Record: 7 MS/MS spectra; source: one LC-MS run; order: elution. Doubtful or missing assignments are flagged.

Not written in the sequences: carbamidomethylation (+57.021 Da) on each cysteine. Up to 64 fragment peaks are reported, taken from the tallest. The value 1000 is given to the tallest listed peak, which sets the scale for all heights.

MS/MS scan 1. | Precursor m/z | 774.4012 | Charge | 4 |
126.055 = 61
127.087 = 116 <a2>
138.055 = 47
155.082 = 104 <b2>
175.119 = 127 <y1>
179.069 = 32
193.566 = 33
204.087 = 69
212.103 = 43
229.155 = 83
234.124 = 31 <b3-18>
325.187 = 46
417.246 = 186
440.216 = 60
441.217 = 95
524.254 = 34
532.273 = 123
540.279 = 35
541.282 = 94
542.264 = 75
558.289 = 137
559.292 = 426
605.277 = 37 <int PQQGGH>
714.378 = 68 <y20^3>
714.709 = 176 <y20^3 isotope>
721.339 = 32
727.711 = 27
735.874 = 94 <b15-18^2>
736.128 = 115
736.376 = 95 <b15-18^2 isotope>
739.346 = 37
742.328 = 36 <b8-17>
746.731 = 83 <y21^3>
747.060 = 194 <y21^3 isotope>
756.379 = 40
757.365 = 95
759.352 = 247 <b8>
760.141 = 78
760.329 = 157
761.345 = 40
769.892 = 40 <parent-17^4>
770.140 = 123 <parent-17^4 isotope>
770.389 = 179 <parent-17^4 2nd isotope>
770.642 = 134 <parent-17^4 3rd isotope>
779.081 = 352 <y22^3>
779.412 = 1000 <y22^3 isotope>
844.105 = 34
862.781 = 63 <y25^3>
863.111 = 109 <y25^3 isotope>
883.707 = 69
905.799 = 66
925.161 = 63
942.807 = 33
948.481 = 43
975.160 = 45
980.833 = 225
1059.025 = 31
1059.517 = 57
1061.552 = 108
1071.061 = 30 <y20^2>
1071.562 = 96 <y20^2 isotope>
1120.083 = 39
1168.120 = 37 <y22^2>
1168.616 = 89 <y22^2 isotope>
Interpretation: GPPQQGGHPPPPQGRPQGPPQQGGHPRPPR isolated at M+1
Chance of being right: 55%
Could also be: something unlisted (confidence 45%)

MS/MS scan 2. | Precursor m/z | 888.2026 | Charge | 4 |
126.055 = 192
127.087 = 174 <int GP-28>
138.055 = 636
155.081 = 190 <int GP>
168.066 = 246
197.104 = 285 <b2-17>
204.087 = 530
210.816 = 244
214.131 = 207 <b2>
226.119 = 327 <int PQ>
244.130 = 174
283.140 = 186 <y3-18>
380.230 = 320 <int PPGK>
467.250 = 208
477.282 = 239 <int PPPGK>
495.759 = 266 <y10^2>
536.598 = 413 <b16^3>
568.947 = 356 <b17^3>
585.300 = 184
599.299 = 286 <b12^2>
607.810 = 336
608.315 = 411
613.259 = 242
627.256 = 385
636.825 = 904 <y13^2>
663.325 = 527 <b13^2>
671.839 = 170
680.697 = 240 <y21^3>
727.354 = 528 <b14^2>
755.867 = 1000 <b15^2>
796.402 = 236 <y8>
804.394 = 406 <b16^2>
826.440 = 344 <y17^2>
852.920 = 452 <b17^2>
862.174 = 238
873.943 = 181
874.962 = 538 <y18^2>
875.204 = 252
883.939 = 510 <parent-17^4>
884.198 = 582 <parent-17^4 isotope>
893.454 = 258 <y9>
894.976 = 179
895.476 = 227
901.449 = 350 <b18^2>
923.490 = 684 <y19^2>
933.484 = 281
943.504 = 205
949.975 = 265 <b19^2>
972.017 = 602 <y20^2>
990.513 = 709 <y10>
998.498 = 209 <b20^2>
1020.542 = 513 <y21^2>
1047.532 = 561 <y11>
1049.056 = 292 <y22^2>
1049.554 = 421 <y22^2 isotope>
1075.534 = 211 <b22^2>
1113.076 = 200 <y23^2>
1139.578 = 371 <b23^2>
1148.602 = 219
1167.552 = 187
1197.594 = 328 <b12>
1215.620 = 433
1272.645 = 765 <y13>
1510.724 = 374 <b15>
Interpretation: GRPQGPPQQGGHQQGPPPPPPGKPQGPPPQGGRPQG
Chance of being right: 90%
Mods: none
Intensity explained: 72%
Bonds covered: 16 of 35
Source protein: Salivary acidic proline-rich phosphoprotein 1/2 (PRH1, P02810)
Order not fixed by the main ion series: G1-R2, P3-H12, P21-G22, P24-Q25, P29-G36

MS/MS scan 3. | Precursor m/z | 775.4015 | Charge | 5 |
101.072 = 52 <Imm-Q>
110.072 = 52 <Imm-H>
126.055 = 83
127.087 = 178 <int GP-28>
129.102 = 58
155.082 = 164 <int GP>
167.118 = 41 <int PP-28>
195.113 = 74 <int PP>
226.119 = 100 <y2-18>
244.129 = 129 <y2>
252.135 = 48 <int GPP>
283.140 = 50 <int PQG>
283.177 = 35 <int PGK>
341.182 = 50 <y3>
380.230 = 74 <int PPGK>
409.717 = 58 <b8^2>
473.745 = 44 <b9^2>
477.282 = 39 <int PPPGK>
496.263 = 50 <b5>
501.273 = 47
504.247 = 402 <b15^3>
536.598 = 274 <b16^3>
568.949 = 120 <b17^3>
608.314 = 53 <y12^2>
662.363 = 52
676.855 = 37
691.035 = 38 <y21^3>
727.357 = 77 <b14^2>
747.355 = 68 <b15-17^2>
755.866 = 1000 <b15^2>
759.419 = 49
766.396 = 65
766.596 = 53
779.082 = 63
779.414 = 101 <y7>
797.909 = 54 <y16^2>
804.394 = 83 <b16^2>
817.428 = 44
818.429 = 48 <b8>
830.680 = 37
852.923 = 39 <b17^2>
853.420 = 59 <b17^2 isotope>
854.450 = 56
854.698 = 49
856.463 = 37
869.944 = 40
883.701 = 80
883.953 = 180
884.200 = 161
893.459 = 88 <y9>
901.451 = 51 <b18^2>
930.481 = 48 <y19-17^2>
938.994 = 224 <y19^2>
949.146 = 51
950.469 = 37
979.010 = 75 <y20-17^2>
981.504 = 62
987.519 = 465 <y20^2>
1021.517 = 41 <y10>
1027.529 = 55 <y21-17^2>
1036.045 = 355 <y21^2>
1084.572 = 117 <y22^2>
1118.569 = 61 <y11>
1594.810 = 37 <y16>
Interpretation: GRPQGPPQQGGHQQGPPPPPPGKPQGPPPQGGRPQGPPQ isolated at M+1
Chance of being right: 90%
Mods: none
Intensity explained: 80%
Bonds covered: 18 of 38
Source protein: Salivary acidic proline-rich phosphoprotein 1/2 (PRH1, P02810)
Order not fixed by the main ion series: G1-G5, P6-Q8, G10-Q14, P21-K23, P24-P27, R33-G36, P38-Q39

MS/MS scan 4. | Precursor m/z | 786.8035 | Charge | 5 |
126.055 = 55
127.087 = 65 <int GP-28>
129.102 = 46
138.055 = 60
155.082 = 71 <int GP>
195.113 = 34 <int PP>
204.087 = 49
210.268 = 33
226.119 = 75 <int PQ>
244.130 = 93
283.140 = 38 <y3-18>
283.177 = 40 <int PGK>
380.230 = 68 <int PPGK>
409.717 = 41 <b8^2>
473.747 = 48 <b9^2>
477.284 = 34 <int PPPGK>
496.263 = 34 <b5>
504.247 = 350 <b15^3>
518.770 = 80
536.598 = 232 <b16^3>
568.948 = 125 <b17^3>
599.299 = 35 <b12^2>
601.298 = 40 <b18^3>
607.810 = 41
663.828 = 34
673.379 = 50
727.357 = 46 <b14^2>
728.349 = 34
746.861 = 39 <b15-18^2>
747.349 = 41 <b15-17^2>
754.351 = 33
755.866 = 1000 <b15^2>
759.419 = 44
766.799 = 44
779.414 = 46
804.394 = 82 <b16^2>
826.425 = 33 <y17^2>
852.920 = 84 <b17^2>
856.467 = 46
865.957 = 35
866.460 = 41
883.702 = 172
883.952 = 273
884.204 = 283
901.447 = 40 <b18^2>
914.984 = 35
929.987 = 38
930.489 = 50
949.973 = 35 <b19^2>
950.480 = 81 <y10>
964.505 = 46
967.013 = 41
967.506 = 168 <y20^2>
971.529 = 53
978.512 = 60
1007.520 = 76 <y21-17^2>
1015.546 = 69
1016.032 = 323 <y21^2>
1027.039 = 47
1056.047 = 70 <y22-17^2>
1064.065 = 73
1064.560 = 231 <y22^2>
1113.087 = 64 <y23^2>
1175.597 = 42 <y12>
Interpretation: GRPQGPPQQGGHQQGPPPPPPGKPQGPPPQGGRPQGPPQG isolated at M+1
Chance of being right: 90%
Mods: none
Intensity explained: 64%
Bonds covered: 14 of 39
Source protein: Salivary acidic proline-rich phosphoprotein 1/2 (PRH1, P02810)
Order not fixed by the main ion series: G1-G5, P6-Q8, G10-H12, P21-K23, P24-P28, P29-Q30, G31-G40

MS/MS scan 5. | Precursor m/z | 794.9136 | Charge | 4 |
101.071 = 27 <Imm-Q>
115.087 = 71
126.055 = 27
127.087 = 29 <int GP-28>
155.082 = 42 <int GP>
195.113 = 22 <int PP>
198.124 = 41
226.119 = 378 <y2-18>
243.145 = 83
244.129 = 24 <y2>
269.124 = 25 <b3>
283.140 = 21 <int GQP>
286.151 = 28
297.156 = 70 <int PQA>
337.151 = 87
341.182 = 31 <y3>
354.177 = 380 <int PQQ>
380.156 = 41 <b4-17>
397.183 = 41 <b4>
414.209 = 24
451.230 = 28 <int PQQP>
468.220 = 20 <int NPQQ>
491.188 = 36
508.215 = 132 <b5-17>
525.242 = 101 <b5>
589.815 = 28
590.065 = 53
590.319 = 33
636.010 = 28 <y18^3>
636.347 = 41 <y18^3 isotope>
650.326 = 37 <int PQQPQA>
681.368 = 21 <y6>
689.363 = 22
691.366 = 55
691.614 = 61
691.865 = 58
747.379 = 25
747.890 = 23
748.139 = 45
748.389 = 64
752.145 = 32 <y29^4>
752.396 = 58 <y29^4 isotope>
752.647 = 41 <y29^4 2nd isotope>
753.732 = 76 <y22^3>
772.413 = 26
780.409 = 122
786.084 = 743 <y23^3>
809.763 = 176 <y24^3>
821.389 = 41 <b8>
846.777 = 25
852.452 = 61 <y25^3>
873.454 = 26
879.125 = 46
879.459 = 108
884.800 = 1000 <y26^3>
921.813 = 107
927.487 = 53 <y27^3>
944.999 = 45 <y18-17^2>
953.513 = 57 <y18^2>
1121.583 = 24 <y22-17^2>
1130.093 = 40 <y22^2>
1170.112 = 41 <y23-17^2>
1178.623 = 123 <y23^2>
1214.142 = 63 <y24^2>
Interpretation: GNPQQPQAPPAGQPQGPPRPPQGGRPSRPPQ
Chance of being right: 90%
Mods: none
Intensity explained: 76%
Bonds covered: 12 of 30
Order not fixed by the main ion series: G1-N2, P10-Q13, P14-R25, P26-R28, P30-Q31

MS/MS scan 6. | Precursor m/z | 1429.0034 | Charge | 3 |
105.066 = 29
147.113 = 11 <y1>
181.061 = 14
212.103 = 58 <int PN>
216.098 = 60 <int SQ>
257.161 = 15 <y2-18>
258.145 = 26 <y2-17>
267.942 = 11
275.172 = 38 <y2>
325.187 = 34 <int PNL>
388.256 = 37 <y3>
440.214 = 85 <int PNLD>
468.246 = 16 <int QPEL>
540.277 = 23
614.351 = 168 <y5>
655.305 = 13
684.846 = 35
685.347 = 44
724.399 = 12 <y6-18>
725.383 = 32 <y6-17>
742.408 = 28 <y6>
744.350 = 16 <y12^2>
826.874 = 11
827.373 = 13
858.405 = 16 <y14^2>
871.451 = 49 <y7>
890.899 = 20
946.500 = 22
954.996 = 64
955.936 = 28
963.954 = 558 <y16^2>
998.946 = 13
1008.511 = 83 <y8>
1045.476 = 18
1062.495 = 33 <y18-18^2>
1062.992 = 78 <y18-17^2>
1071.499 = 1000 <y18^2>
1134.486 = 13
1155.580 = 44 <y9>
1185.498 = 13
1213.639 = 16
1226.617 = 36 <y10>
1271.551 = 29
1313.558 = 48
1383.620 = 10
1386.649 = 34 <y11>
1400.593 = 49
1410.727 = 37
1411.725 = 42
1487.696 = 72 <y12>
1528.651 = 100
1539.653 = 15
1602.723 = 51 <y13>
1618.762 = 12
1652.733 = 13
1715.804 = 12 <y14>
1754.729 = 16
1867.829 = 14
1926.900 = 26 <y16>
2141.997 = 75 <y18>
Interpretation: VGGVN(deam)YFFDVEVGRTICTKSQPNLDTCAFHEQPELQK
Chance of being right: 45%
Could also be: VGGVNYFFDVEVGRTICTKSQPNLDTCAFHEQPELQK isolated at M+1 (confidence 35%); VGGVNYFFDVEVGRTICTKSQ(deam)PNLDTCAFHEQPELQK (confidence 5%)
Source protein: Cystatin-SN (CST1, P01037)

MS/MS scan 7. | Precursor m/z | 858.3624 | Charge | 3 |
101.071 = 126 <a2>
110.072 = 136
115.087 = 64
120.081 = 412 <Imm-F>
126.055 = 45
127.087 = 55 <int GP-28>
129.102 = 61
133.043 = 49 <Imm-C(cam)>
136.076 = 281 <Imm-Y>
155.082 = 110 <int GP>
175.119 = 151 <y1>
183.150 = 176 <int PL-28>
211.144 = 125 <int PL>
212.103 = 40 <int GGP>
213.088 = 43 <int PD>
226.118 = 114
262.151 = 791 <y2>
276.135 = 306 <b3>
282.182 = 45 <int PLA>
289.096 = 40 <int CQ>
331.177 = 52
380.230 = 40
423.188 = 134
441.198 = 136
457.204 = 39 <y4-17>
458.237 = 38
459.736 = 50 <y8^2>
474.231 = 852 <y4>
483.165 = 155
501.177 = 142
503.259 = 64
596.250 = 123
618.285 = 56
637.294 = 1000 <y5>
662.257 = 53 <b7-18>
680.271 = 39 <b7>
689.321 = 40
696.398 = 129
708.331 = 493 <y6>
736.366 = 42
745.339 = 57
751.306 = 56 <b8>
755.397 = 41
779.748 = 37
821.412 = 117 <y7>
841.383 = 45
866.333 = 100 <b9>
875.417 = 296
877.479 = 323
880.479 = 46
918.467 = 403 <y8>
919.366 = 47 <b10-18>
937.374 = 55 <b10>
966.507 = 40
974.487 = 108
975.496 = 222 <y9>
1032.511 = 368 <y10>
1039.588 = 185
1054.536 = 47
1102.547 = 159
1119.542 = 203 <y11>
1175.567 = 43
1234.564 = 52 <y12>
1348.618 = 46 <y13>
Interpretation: AGFMSGEADACQNDSGGPLAYPDSR
Chance of being right: 99%
Mods: only the fixed ones
Intensity explained: 70%
Bonds covered: 17 of 24
Source protein: Transmembrane protease serine 11B (TMPRSS11B, Q86T26)
Order not fixed by the main ion series: A1-F3, M4-E7, C11-Q12, P22-D23

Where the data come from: Sample from Homo sapiens. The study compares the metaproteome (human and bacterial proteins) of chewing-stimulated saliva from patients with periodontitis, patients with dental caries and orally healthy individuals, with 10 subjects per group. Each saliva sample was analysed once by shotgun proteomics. Sample conditions: material: stimulated saliva; extract: LysC and trypsin digest; method: nano-LC C18 reversed phase, Q Exactive HF, top12 DDA HCD. For these spectra the fragmentation method was HCD.